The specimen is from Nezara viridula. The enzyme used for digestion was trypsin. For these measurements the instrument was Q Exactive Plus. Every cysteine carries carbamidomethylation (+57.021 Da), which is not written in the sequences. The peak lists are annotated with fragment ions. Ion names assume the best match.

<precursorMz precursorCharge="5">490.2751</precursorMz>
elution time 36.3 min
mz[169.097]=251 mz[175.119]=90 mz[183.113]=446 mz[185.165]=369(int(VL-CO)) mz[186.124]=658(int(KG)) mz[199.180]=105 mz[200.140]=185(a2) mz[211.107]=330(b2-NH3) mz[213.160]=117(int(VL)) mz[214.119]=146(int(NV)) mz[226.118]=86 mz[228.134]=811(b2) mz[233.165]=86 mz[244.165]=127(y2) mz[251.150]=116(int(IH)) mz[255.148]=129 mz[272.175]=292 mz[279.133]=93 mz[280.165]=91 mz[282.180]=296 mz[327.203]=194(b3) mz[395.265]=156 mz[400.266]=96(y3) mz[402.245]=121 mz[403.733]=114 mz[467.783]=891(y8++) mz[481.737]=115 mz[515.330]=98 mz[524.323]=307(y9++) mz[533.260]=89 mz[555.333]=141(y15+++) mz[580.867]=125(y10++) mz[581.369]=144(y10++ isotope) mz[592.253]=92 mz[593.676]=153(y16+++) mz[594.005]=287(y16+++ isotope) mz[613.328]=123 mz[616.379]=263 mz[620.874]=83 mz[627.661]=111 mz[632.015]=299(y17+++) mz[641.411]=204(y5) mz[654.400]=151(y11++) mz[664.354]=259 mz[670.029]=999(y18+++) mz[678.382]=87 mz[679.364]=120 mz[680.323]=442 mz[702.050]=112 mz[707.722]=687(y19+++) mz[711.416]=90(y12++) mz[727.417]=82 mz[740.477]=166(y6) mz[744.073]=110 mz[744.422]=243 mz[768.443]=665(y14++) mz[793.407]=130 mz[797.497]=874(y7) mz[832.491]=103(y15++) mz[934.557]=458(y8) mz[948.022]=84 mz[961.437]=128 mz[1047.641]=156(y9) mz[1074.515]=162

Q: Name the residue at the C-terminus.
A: Lysine, symbol K.

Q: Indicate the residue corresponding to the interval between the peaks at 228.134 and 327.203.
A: A gap of 99.069 fits valine (V), residue mass 99.068.

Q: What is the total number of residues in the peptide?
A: Residues: 22.

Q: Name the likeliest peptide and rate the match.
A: LNVLNDDKGGNFIIHGVQLRPK - 0.99

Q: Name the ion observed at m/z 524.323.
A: The peak at m/z 524.323 is assigned to y9++, which represents the last 9 residues (IHGVQLRPK), charge 2+.

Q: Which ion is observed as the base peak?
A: The m/z 670.029 peak is y18+++, meaning the last 18 residues (NDDKGGNFIIHGVQLRPK), charge 3+.

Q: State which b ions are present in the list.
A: b2 and b3.

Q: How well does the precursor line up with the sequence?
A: -2.2 ppm, based on a calculated m/z of 490.2762.